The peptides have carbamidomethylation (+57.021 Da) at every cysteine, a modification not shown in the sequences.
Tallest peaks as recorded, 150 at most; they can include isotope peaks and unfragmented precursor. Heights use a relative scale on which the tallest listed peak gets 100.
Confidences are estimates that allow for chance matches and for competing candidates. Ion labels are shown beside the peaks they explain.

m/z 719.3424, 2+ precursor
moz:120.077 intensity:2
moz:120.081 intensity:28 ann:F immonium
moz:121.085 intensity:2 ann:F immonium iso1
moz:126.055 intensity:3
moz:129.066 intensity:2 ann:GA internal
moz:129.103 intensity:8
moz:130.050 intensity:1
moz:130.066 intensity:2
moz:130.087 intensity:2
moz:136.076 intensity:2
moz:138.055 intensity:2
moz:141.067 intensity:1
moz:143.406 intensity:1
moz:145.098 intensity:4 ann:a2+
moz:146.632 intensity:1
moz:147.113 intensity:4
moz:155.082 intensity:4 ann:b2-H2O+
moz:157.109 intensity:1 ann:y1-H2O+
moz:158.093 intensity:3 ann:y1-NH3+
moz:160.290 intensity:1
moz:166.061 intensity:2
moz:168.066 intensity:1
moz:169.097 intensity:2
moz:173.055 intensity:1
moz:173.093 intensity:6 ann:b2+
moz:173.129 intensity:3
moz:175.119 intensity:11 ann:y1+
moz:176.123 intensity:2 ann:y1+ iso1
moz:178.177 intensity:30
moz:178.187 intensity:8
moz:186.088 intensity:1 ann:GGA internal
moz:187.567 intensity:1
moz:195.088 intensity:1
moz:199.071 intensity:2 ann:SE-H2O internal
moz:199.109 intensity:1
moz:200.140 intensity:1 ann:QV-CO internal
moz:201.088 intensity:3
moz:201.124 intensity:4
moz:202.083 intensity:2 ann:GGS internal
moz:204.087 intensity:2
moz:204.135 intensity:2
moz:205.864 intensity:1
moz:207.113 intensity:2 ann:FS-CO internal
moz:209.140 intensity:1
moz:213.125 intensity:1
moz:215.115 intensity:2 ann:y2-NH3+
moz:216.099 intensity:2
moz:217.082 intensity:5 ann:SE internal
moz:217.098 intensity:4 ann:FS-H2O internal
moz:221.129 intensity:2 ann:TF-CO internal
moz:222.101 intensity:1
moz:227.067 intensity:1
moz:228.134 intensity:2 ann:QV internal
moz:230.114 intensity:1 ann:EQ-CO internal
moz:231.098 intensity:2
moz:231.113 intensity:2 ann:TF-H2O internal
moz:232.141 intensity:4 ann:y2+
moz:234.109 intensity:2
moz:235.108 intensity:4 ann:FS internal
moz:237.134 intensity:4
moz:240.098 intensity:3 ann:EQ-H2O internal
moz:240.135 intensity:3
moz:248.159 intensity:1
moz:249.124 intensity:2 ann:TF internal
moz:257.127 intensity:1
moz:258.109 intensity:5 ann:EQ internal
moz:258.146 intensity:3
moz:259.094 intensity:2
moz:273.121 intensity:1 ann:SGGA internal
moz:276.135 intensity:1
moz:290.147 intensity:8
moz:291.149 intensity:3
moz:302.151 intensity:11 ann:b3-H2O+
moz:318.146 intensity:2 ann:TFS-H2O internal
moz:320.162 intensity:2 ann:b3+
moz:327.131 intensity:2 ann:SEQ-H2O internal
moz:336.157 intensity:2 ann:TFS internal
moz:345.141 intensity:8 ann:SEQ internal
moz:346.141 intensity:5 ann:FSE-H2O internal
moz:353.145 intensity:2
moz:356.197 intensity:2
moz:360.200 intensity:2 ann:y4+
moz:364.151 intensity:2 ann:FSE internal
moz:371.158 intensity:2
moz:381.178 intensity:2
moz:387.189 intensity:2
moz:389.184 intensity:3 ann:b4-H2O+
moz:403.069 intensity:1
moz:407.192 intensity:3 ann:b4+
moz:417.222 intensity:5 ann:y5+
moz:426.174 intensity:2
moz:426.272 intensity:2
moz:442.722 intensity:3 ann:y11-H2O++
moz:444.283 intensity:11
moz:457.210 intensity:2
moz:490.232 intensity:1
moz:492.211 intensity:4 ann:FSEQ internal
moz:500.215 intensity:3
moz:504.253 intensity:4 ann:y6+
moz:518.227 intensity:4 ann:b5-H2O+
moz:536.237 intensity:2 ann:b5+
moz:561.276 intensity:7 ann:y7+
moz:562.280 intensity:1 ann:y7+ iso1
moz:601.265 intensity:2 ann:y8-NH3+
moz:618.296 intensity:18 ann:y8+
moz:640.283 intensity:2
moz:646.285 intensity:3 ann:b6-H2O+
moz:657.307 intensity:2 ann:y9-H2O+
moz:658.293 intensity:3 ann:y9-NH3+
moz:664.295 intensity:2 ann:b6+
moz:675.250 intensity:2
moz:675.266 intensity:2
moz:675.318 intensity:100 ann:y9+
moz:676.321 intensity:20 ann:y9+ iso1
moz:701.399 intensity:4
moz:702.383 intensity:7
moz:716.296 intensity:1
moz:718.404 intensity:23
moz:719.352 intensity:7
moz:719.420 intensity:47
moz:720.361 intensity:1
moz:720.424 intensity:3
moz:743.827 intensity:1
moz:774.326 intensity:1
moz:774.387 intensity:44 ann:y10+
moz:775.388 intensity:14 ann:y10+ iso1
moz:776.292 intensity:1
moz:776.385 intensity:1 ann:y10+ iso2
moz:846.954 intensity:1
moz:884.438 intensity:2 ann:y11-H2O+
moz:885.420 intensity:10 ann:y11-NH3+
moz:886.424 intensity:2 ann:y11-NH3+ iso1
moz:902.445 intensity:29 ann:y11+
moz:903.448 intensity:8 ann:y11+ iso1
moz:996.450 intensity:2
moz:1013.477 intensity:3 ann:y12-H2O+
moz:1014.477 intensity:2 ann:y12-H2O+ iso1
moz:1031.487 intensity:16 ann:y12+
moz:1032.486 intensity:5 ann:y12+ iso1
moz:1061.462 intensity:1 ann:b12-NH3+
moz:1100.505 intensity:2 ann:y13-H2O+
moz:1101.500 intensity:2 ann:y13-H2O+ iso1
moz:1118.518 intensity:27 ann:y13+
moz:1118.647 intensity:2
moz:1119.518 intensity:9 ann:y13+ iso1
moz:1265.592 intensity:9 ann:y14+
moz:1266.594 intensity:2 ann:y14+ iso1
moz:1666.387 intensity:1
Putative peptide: ATFSEQVGGGSGGAGR (confidence 0.99)
Mods: none
Chemical formula: C58H92N20O23
Precursor error: +4.1 ppm
Intensity explained: 66%
Backbone bonds with an ion: 13 of 15
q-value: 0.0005
Measured neutral mass: 1436.670 Da
Peptide ends: one end was not made by the enzyme
Order taken from the database: A1-T2, G13-A14

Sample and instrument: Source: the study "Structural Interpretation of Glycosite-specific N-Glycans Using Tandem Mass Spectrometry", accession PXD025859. Sample conditions: organism: Mus musculus; material: brain; treatment: fucosidase. Proteolysis was carried out with trypsin. Fragmentation by HCD; spectra measured on Orbitrap Fusion Lumos.